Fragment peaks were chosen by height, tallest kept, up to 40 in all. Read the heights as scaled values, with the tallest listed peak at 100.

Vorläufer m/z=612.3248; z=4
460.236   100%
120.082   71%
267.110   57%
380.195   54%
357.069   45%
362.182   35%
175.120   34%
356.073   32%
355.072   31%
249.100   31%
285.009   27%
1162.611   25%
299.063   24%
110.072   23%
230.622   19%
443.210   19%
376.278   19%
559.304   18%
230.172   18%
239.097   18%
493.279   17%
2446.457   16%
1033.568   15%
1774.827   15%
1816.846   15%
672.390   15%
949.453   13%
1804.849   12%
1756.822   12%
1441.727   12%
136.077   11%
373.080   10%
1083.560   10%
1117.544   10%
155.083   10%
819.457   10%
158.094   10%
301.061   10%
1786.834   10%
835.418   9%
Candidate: EHILPDQIHMLNVSFLVPGMR
Posterior probability: 0.99
Lower-ranked matches: none found
PTMs: none | Calculated monoisotopic mass: 2445.2661 Da | Neutral mass: 2445.270 Da | Stretches of unproven order: E1-H2, P5-H9, M10-N12, V13-S14, P18-M20
Fragment matches: 175.120: y1 | 460.236: y4 | 230.622: y4++ | 559.304: y5 | 672.390: y6 | 819.457: y7 | 267.110: b2 | 380.195: b3 | 493.279: b4 | 1083.560: b9 | 1441.727: b12 | 158.094: y1-NH3 | 443.210: y4-NH3 | 249.100: b2-H2O | 362.182: b3-H2O | 155.083: int. PG | 110.072: imm H | 120.082: imm F

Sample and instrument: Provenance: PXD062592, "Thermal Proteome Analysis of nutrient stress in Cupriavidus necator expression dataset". The specimen is from Cupriavidus necator H16. Sample details: strain: H16; material: cells. Digestion of the proteins employed trypsin. Data were collected on Q Exactive. Multiply charged fragments may be listed at their singly charged m/z, since the data were charge-deconvoluted.